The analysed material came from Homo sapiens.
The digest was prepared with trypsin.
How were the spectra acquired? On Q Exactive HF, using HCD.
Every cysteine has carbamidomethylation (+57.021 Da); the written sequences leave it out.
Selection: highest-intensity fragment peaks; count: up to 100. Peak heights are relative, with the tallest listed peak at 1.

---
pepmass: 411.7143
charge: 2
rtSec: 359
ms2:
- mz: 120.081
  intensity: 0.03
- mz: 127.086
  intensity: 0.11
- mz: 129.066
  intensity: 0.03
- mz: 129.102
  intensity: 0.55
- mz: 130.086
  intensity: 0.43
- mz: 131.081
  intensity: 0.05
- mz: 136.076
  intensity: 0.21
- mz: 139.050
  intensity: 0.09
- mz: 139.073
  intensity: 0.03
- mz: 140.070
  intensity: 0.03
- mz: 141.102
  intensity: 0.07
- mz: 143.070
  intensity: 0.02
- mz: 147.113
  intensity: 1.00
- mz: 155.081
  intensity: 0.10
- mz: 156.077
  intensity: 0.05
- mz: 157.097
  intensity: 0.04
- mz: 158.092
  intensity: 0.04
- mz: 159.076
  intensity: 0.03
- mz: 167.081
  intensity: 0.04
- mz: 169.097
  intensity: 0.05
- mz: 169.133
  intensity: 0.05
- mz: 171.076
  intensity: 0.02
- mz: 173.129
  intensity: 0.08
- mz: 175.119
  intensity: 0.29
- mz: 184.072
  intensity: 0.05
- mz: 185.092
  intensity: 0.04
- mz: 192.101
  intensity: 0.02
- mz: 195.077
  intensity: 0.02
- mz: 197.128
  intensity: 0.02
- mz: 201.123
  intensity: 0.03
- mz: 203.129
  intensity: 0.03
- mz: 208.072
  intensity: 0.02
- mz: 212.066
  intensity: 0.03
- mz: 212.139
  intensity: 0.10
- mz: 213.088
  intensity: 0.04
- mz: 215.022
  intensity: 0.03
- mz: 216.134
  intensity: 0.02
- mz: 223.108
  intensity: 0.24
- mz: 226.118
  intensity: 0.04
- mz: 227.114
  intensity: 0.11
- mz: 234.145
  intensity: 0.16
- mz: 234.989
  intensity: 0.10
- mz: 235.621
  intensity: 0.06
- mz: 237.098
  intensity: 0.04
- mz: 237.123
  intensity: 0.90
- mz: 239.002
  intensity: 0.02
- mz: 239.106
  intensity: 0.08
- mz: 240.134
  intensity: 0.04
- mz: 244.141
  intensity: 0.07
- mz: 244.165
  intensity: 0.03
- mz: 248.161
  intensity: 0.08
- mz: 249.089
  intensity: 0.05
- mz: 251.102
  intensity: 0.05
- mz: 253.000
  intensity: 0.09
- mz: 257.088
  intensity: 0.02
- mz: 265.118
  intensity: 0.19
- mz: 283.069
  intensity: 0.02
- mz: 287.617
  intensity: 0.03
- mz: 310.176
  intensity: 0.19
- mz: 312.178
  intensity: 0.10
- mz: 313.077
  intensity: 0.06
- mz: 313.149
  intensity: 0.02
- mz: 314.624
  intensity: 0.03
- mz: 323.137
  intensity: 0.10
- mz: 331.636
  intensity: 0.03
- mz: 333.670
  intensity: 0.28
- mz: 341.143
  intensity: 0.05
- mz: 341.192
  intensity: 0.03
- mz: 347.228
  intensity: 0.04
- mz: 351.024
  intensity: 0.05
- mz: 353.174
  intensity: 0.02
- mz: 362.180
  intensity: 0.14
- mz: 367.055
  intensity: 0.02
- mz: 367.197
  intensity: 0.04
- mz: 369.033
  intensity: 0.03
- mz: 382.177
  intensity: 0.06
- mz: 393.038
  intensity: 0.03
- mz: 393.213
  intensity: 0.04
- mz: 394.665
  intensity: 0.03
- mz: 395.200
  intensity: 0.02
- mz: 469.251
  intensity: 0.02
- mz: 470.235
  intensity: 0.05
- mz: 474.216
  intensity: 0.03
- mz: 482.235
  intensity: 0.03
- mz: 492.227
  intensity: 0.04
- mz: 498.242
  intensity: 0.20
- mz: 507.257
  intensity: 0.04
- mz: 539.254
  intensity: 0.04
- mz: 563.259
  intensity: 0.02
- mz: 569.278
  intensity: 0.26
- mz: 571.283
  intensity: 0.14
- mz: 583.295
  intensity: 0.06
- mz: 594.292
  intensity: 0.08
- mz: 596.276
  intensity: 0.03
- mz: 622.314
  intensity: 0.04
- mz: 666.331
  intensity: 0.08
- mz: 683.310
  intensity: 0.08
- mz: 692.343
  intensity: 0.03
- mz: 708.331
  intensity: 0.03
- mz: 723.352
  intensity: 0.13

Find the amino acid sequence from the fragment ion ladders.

The precursor, m/z 411.7143 with charge state 2+, has neutral mass 821.414 Da.

The y-ion series, read from the C-terminus, with a start of 19.018 (water plus a proton):
y1 175.119: +156.101 = R
y2 312.178: +137.059 = H
y(n) 498.242: +186.064 = a gap consistent with W, or A + D, or E + G
y(n) 569.278: +71.036 = A
y(n) 666.331: +97.053 = P
y(n) 723.352: +57.021 = G
Final y -> MH+: 99.07 = V

Combined: VGPA{186.064}HR. These steps give only the mass of each gap.

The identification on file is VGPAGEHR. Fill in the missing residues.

The gap of 186.064 is GE, calculated 186.064.
The whole peptide comes to 821.414 Da, against 821.414 measured.

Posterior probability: 0.98
Peak annotations: {"y1": 175.12, "y2": 312.18, "y4": 498.24, "y5": 569.28, "y6": 666.33, "y6^2": 333.67, "y7": 723.35, "y7^2": 362.18, "b2": 157.10, "y1-NH3": 158.09, "y7-H2O^2": 353.17, "a2": 129.10, "int(GPA)": 226.12}